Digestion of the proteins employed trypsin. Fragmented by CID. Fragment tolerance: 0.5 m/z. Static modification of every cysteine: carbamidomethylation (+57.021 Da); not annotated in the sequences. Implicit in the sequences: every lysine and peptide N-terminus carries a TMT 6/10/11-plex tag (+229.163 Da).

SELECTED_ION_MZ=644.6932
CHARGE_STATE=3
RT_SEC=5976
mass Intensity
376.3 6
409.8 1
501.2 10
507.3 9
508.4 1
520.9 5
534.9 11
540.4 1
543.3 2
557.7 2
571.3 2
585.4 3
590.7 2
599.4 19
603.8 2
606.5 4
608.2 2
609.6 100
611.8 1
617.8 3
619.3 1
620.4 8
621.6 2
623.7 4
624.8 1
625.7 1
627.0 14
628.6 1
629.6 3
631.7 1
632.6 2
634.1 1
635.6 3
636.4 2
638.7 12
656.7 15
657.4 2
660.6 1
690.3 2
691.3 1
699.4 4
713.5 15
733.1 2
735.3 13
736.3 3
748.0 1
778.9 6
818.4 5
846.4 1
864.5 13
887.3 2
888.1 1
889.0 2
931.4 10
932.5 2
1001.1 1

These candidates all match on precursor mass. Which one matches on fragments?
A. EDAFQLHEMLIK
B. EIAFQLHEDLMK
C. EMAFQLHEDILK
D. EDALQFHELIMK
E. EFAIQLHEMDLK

EIAFQLHEDLMK (B).

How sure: 99%
Fragment matches:
376.3	y1
501.2	y6^2+
507.3	y2
508.4	y2 M+1
534.9	b7^2+
543.3	b3
599.4	b8^2+
620.4	y3
638.7	prec-H2O^3+
656.7	b9^2+
713.5	b10^2+
735.3	y4
736.3	y4 M+1
818.4	b5
864.5	y5
931.4	b6
932.5	b6 M+1